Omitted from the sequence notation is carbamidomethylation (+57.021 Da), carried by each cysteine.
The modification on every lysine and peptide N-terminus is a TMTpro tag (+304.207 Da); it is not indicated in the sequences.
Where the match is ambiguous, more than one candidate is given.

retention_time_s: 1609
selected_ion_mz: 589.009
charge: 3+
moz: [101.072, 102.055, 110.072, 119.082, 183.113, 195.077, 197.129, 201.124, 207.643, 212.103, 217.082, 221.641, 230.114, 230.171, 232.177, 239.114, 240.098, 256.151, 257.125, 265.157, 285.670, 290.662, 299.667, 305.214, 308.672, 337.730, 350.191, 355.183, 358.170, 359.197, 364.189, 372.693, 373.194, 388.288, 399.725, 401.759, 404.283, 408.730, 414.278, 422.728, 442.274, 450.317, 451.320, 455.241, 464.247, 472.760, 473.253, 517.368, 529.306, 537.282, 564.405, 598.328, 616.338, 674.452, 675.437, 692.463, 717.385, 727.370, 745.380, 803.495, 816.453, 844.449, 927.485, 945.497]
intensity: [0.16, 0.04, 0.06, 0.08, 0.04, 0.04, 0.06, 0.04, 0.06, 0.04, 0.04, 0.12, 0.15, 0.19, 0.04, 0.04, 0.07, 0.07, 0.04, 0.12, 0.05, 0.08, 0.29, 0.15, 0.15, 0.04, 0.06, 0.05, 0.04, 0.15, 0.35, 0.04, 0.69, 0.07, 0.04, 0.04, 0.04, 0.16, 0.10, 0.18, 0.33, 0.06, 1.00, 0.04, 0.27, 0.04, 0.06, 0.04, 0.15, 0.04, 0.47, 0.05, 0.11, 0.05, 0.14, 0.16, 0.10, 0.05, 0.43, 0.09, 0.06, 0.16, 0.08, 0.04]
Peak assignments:
mz,ion
101.072,imm(Q)
102.055,imm(E)
110.072,imm(H)
183.113,internal-VT-H2O
201.124,internal-VT
212.103,internal-TQ-H2O
217.082,internal-SE
221.641,b1++
230.114,internal-TQ
256.151,b2-H2O++
257.125,internal-QQ
265.157,b2++
299.667,b3-H2O++
305.214,tag ion
308.672,b3++
358.170,internal-TQQ
364.189,b4-H2O++
373.194,b4++
414.278,a1
422.728,b5++
442.274,b1
451.320,y1
464.247,b6-H2O++
473.253,b6++
529.306,b2
537.282,b7++
564.405,y2
598.328,b3-H2O
616.338,b3
674.452,y3-H2O
675.437,y3-NH3
692.463,y3
717.385,a4
727.370,b4-H2O
745.380,b4
803.495,y4-NH3
816.453,a5
844.449,b5
927.485,b6-H2O
945.497,b6
Top candidate: HSSEVTQQIK
Posterior probability: 0.99
Matched intensity: 81%
Bonds covered: 9 of 9
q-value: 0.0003
Precursor neutral mass: 1764.005 Da
Stretches of unproven order: none

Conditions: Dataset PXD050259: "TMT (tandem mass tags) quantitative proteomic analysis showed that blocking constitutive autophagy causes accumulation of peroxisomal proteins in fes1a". Sample: Arabidopsis thaliana. Sample conditions: material: seedlings; medium: MS solid medium. Enzymatic digestion was performed using trypsin. Instrument: Q Exactive HF; fragmentation: HCD.